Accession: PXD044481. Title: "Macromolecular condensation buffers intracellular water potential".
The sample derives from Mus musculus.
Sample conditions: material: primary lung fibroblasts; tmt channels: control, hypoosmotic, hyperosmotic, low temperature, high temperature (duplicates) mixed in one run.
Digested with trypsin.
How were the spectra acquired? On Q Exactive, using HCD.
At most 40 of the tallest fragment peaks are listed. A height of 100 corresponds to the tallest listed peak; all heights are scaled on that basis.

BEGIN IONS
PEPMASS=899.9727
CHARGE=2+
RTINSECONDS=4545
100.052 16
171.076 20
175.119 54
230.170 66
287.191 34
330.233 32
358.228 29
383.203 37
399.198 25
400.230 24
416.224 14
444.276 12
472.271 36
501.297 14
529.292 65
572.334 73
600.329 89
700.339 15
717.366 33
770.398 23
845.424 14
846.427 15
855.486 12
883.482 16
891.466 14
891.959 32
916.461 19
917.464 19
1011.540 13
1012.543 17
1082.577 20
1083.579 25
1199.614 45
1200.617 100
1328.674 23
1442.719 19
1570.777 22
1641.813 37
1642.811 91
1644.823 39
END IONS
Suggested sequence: [TMT6plex]-GANGAP[Oxidation]GIAGAPGFP[Oxidation]GAR (40%); [TMT6plex]-GANGAP[Oxidation]GIAGAP[Oxidation]GFPGAR (35%)
The fragments leave the site open.
Observed mass: 1797.931 Da
Assignments under the best match: P[Oxidation]G internal (171.076) | y1 (175.119) | intact tag (230.170) | b1 (287.191) | a2 (330.233) | b2 (358.228) | y4-NH3 (399.198) | y4 (416.224) | a3 (444.276) | b3 (472.271) | a4 (501.297) | b4 (529.292) | a5 (572.334) | b5 (600.329) | y7-NH3 (700.339) | y7 (717.366) | b7 (770.398) | y9 (845.424) | y9 isotope (846.427) | a8 (855.486) | b8 (883.482) | p-NH3^2 (891.466) | y10 (916.461) | y10 isotope (917.464) | b10 (1011.540) | b10 isotope (1012.543) | b11 (1082.577) | b11 isotope (1083.579) | y13 (1199.614)